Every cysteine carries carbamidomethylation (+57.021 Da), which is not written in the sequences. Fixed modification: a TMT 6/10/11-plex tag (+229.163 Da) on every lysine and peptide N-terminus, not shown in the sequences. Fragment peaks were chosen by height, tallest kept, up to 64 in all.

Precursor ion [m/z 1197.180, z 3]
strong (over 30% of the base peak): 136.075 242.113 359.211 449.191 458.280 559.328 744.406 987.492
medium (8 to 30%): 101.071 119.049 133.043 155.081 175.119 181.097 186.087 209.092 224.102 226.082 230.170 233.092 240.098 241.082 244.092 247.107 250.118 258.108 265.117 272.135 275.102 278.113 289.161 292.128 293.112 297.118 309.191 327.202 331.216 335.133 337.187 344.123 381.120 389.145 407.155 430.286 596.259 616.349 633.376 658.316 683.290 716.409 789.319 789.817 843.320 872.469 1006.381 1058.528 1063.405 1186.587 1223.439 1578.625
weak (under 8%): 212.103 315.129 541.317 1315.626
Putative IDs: {"EVTGQQDAQEYENYQPGSLCGYCSFCNR": 0.99}
Modified residues: only the fixed ones | Calculated monoisotopic mass: 3588.5183 Da | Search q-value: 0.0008 | Organism: Mus musculus | Neutral mass: 3588.518 Da
Ions assigned: 101.07 is Q immonium; 133.04 is C(cam) immonium; 136.08 is Y immonium; 155.08 is internal PG; 175.12 is y1; 186.09 is internal GQ; 224.10 is internal PGS-H2O; 230.17 is whole tag; 240.10 is internal QE-H2O; 242.11 is internal PGS; 244.09 is internal QD; 250.12 is internal NY-CO; 258.11 is internal QE; 265.12 is internal EY-CO; 272.14 is y2-NH3; 275.10 is internal EY-H2O; 278.11 is internal NY; 289.16 is y2; 292.13 is internal YQ; 293.11 is internal EY; 315.13 is internal QDA; 331.22 is a1; 359.21 is b1; 381.12 is internal CGY; 389.15 is internal YEN-H2O; 407.16 is internal YEN; 430.29 is a2; 449.19 is y3; 458.28 is b2; 541.32 is b3-H2O; 559.33 is b3; 596.26 is y4; 616.35 is b4; 683.29 is y5; 716.41 is a5; 744.41 is b5; 789.32 is y13++; 789.82 is y13++ isotope; 843.32 is y6; 872.47 is b6; 987.49 is b7; 1006.38 is y7; 1058.53 is b8; 1063.41 is y8; 1186.59 is b9; 1223.44 is y9; 1315.63 is b10

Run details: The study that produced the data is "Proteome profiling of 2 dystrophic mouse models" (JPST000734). Species of origin: Mus musculus. Sample details: strain: C57BL/6 background; material: tibialis anterior muscle; health: mixed: healthy and Duchenne muscular dystrophy models; time: 80 weeks of age; multiplexed genotypes: wild type, mdx, mdx52 (3 mice each); fraction: IEF fraction 16. Enzyme used for proteolysis: trypsin. These are HCD spectra acquired on Q Exactive.